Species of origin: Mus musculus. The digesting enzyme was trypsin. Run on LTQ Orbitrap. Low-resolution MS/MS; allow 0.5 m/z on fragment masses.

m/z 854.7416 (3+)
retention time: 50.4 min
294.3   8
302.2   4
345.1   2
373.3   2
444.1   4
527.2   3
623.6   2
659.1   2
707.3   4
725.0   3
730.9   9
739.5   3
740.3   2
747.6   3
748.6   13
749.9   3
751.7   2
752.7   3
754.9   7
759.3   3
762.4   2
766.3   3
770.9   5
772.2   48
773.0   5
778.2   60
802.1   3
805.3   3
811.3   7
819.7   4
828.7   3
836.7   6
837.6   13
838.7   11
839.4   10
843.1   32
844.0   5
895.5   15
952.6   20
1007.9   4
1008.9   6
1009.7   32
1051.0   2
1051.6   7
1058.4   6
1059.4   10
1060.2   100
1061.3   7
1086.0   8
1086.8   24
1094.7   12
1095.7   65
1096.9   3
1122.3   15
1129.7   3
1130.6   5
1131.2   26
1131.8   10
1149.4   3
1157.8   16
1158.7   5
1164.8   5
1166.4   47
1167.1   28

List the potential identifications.
MVAAATNNLC[+57.0215]EAANAAVQGHASQEK[+6.0201]
Estimated probability: 99%

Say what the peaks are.
751.7 (b15^2), 773.0 (b8), 778.2 (y23^3 or b16-18^2), 836.7 (b17^2), 839.4 (y16^2), 895.5 (y17^2), 952.6 (y18^2), 1009.7 (y19^2), 1060.2 (y10), 1061.3 (y10 13C), 1086.8 (y21-17^2 or y21-18^2), 1095.7 (y21^2), 1122.3 (y22-17^2 or y22-18^2), 1131.2 (y11 or y22^2), 1131.8 (b23-18^2), 1157.8 (y23-17^2 or y23-18^2), 1166.4 (y23^2)

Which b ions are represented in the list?
b8, b15 and b17.

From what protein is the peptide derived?
Talin-1 (Tln1, P26039), residues 2399 to 2423.